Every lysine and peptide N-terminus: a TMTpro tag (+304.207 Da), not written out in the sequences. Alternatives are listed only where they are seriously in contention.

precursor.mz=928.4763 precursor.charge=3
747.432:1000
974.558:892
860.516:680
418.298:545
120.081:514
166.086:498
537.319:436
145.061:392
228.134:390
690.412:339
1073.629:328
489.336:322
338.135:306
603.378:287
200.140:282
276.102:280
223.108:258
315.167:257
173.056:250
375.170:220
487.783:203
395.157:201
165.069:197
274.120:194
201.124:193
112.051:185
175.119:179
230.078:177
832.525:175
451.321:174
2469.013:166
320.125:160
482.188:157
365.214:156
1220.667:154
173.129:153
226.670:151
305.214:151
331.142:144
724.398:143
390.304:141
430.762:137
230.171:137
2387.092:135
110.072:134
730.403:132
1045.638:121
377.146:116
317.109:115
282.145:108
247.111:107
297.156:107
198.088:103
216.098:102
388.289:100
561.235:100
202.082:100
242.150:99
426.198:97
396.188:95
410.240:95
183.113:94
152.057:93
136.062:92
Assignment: LANSGINVM[Oxidation]QVADLQSINISGN[Deamidated]GF
Reliability: 98%
Modifications: oxidation on M9 and deamidation on N22
Calculated monoisotopic mass: 2782.4132 Da
Error: -2.2 ppm
Intensity explained: 75%
Bonds covered: 14 of 23
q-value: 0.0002
From protein: Transcription factor Sp1 (SP1, P08047)
Stretches of unproven order: Q10-I19
Annotation:
  120.081 F immonium
  145.061 SG internal
  166.086 y1
  173.056 GN[Deamidated] internal
  173.129 SI-CO internal
  183.113 SI-H2O internal
  198.088 QS-H2O internal
  200.140 IN-CO internal
  201.124 SI internal
  202.082 NS internal
  216.098 QS internal
  223.108 y2
  228.134 IN internal
  230.078 GN[Deamidated]G internal
  242.150 LQ internal
  247.111 VM[Oxidation] internal
  276.102 M[Oxidation]Q internal
  297.156 SIN-H2O internal
  305.214 tag ion
  315.167 SIN internal
  317.109 SGN[Deamidated]G internal
  320.125 y3-H2O
  338.135 y3
  375.170 VM[Oxidation]Q internal
  377.146 y4-H2O
  390.304 a1
  395.157 y4
  418.298 b1
  482.188 y5
  489.336 b2
  603.378 b3
  690.412 b4
  730.403 b5-NH3
  747.432 b5
  832.525 a6
  860.516 b6
  974.558 b7
  1045.638 a8
  1073.629 b8
  1220.667 b9

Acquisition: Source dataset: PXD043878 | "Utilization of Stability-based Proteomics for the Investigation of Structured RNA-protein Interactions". The sample was prepared from Homo sapiens. The sample: strain: LNCaP; material: nuclear lysate. Proteins were subjected to digestion with trypsin. The mass spectrometer used was Orbitrap Exploris 480, with HCD as the fragmentation method.